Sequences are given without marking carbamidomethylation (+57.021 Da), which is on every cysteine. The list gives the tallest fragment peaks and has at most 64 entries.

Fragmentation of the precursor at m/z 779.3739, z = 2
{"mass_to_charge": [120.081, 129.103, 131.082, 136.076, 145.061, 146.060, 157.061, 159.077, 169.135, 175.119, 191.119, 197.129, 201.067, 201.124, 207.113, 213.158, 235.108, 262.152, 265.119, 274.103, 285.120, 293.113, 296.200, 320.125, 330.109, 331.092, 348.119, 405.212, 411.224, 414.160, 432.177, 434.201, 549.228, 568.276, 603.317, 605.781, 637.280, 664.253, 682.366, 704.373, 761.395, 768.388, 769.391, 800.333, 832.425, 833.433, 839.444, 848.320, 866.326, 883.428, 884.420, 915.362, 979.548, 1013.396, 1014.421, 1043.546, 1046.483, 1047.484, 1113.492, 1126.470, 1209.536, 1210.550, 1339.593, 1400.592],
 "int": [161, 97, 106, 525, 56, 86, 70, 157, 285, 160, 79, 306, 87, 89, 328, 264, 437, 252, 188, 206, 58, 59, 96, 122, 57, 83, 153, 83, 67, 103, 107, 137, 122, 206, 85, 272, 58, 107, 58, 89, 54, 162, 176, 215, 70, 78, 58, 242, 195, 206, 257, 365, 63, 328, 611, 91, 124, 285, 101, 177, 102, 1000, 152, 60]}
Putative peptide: AYLPVVDYNTCSR
Confidence: near certain, 99%
Chemical formula: C68H104N18O22S; Monoisotopic mass: 1556.7293 Da; Error: +2.5 ppm; Bonds covered: 9 of 12; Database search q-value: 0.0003; Protein's organism: Danio rerio; Specificity: one end was not made by the enzyme; Stretches of unproven order: A1-Y2, N9-C11
Peak labels:
  136.076 Y immonium
  175.119 y1
  207.113 a2
  235.108 b2
  262.152 y2
  296.200 internal-PVV
  411.224 internal-PVVD
  605.781 y10++
  637.280 y5
  800.333 y6
  915.362 y7
  1014.421 y8
  1113.492 y9
  1210.550 y10

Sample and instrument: Material from Danio rerio was analysed. Experimental condition: material: gastrointestinal tract. Protease: trypsin. MS/MS on Q Exactive HF, fragmentation by HCD.